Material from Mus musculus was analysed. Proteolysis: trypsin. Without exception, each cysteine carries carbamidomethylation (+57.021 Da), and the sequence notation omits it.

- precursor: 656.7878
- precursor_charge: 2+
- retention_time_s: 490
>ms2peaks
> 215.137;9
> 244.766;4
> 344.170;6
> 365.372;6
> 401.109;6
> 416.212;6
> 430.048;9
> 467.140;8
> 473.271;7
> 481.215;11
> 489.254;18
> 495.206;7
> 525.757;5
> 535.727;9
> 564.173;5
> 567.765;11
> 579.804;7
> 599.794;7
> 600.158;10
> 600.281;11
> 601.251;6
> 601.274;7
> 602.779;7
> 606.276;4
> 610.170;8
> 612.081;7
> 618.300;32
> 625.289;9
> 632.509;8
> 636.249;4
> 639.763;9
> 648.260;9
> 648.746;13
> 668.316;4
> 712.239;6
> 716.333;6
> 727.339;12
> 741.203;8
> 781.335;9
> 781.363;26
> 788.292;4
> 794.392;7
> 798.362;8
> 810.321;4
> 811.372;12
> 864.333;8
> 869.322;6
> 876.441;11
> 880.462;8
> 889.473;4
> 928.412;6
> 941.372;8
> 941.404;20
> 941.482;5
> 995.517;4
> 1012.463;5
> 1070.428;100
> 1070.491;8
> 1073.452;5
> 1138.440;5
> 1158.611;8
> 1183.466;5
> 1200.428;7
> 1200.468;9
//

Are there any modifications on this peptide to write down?
None.

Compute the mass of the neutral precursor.
1311.561 Da, where the mass equals 2 times (m/z − 1.00728).

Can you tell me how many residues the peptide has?
9 residues in total.

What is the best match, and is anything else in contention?
LEECYEQWR [99%]

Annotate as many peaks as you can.
215.137 a2+
344.170 y2-NH3+
489.254 y3+
535.727 y7++
600.281 y4-H2O+
601.274 y4-NH3+
618.300 y4+
648.260 prec-NH3++
781.363 y5+
941.404 y6+
1070.428 y7+
1138.440 b8+

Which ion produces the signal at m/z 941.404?
m/z 941.404 is due to y6+, that is, the last 6 residues (CYEQWR), charge 1+.